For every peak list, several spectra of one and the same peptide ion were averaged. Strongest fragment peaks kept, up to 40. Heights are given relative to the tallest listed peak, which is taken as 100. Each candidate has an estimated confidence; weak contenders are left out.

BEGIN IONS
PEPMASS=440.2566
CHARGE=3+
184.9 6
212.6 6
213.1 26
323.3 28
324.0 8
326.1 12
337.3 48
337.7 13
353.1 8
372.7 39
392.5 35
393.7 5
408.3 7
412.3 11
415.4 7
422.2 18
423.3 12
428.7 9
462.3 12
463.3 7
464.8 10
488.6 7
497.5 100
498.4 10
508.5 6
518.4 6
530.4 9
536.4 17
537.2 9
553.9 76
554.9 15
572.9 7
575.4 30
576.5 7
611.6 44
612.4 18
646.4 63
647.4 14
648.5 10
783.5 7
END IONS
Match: PDIPLHALAMLK 99%
PTMs: none | Molecular formula: C61H103N15O15S | Calculated mass: 1317.7479 Da | Share of listed intensity explained: 72% | Bond coverage: 9 of 11 | Protein's organism: Escherichia coli
Peak identities: y9(2+) 497.5, y10(2+) 553.9, y6 646.4, b6(2+) 337.3, y11(2+) 611.6, b7(2+) 372.7, y7(2+) 392.5, y5 575.4, b2 213.1, b5 536.4, y6 13C 647.4, y4 462.3, b3 326.1, b9(2+) 464.8, b10(2+) 530.4, y6(2+) 324.0, y7 783.5, y5 13C 576.5, b5-H2O 518.4

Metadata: Taxonomy: Escherichia coli. How were the ions fragmented? By CID. MS2 resolution: low (0.5 m/z tolerance).